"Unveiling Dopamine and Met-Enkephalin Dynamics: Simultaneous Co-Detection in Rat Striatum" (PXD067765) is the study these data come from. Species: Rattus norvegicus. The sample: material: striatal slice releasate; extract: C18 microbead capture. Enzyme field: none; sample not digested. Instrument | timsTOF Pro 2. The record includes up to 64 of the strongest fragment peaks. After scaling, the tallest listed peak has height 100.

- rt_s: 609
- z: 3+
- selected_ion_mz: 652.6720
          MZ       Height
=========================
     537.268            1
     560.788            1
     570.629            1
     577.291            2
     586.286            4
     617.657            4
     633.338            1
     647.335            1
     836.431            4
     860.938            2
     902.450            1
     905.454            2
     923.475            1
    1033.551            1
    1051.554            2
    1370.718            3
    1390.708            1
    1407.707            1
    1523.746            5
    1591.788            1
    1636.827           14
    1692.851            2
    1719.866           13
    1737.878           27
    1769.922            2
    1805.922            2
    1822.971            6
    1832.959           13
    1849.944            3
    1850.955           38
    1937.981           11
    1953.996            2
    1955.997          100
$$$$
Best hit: GEKRDLHSKNKDDLTLS - 99%
Chemical formula: C81H138N26O30 | Calculated mass: 1955.0072 Da | Precursor mass error: -6.7 ppm | Bond coverage: 9 of 16 | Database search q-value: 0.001 | Precursor neutral mass: 1954.994 Da | Stretches of unproven order: G1-E2, K3-D5, L6-H7, N10-D13
Explained peaks:
1955.997  precursor
1850.955  b16
1737.878  b15
1636.827  b14
1832.959  b16-H2O
1719.866  b15-H2O
1822.971  a16
1523.746  b13
586.286  b5
836.431  b7
1370.718  y12
1769.922  y15
905.454  y8
1051.554  b9
860.938  b15-NH3++
1033.551  y9
1390.708  b12-H2O
923.475  b8
560.788  y10++